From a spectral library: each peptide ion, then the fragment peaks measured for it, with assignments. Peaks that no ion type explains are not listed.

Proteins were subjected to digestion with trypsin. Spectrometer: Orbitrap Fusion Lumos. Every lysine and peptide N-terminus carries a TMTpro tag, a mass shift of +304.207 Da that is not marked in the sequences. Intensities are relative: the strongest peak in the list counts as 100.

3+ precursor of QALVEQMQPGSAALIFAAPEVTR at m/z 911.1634
175.118: 8 <y1> / 230.115: 8 <int. SAA> / 242.113: 14 <int. PGS> / 313.150: 9 <int. PGSA> / 384.187: 24 <int. PGSAA> / 433.274: 15 <b1>
487.282: 9 <b2-NH3> / 497.271: 33 <int. PGSAAL> / 504.311: 27 <b2> / 601.329: 52 <y5> / 617.393: 68 <b3> / 672.367: 33 <y6>
716.460: 77 <b4> / 743.404: 38 <y7> / 845.505: 45 <b5> / 890.472: 82 <y8> / 945.570: 9 <a6> / 973.560: 55 <b6>
1003.551: 50 <y9> / 1104.607: 21 <b7> / 1116.644: 19 <y10> / 1187.680: 34 <y11> / 1204.666: 18 <a8> / 1232.662: 71 <b8>
1258.713: 13 <y12> / 1499.820: 100 <y15>
How sure: confident, 99%

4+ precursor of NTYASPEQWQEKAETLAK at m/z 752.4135
136.076: 11 <imm Y> / 159.091: 19 <imm W> / 199.108: 6 <int. PE-CO> / 227.102: 12 <int. PE> / 258.109: 4 <int. EQ> / 305.214: 11 <intact tag>
315.145: 7 <int. QW> / 355.161: 31 <int. PEQ> / 419.257: 10 <b1> / 442.193: 4 <int. SPEQ> / 451.320: 50 <y1> / 504.344: 4 <y2-H2O>
520.304: 26 <b2> / 522.356: 59 <y2> / 534.355: 6 <int. EK-CO> / 541.238: 5 <int. PEQW> / 562.349: 8 <int. EK> / 633.386: 12 <int. EKA>
635.440: 25 <y3> / 683.369: 29 <b3> / 684.938: 12 <y7^2> / 690.411: 7 <int. QEK> / 736.487: 34 <y4> / 740.457: 9 <y8-H2O^2>
749.463: 21 <y8^2> / 754.405: 53 <b4> / 804.980: 9 <y9-NH3^2> / 813.489: 9 <y9^2> / 823.425: 16 <b5-H2O> / 841.436: 100 <b5>
847.521: 6 <y5-H2O> / 865.536: 9 <y5> / 876.487: 6 <int. WQEK> / 906.531: 14 <y10^2> / 936.572: 9 <y6> / 1067.531: 15 <b7>
1083.608: 4 <y13^2> / 1195.585: 23 <b8>
How sure: confident, 99%

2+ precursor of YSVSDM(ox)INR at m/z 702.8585
175.119: 4 <y1> / 272.135: 2 <y2-NH3> / 289.161: 1 <y2> / 305.215: 2 <intact tag> / 402.245: 2 <y3> / 440.283: 3 <a1>
468.279: 4 <b1> / 485.282: 18 <y4-CH4SO> / 549.282: 4 <y4> / 555.309: 3 <b2> / 654.377: 4 <b3> / 670.859: 100 <precursor-CH4SO^2>
741.409: 2 <b4> / 828.442: 2 <a5> / 856.437: 12 <b5> / 873.439: 4 <y8-CH4SO> / 939.472: 3 <b6-CH4SO> / 1003.473: 2 <b6>
1052.559: 1 <b7-CH4SO>
How sure: confident, 99%

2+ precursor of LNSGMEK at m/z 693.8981
305.214: 71 <intact tag> / 390.304: 52 <a1> / 418.298: 100 <b1> / 451.320: 80 <y1> / 504.345: 10 <a2> / 532.341: 59 <b2>
580.362: 46 <y2> / 591.377: 13 <a3> / 619.372: 36 <b3> / 676.395: 37 <b4> / 684.895: 20 <precursor-H2O^2> / 685.385: 43 <precursor-NH3^2>
711.405: 25 <y3> / 768.423: 47 <y4> / 779.438: 15 <a5> / 807.436: 48 <b5> / 855.456: 57 <y5> / 908.481: 9 <a6>
936.477: 68 <b6> / 951.493: 5 <y6-H2O> / 952.475: 12 <y6-NH3> / 969.498: 99 <y6>
How sure: confident, 99%